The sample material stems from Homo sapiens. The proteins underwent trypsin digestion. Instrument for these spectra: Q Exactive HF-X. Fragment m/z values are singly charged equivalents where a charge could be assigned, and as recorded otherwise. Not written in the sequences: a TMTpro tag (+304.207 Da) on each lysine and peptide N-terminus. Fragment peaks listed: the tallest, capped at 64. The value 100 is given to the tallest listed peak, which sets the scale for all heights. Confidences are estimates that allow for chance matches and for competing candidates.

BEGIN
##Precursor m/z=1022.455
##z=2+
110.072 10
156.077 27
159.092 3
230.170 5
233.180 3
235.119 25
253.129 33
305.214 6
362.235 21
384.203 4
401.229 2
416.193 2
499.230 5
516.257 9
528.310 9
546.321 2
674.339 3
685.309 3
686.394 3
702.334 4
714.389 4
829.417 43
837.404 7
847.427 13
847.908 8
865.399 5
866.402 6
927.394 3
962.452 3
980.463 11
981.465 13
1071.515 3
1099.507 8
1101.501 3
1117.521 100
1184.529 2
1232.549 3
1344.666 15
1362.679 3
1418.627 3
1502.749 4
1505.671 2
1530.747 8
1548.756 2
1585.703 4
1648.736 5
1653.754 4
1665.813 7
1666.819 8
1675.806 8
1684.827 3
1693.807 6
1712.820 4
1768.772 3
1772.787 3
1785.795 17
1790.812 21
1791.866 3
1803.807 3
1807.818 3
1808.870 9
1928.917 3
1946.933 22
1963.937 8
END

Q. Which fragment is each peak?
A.
110.072,Imm-H
156.077,y1
159.092,Imm-W
235.119,y2-H2O
253.129,y2
305.214,tag ion
362.235,b1
401.229,int. PFR
416.193,y3
516.257,int. DPFR
528.310,b3-H3PO4
702.334,int. PFRDW
714.389,b4-H3PO4
829.417,b5-H3PO4
865.399,int. PFRDWY
927.394,b5
1099.507,y8-H2O
1117.521,y8
1232.549,y9
1344.666,b9-H3PO4
1418.627,y10
1530.747,b10-H3PO4
1693.807,b11-H3PO4

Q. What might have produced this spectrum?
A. {"GPS[Phospho]WDPFRDWYPH": 0.99}

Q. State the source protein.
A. Heat shock protein beta-1 (HSPB1, P04792), residues 13 to 25.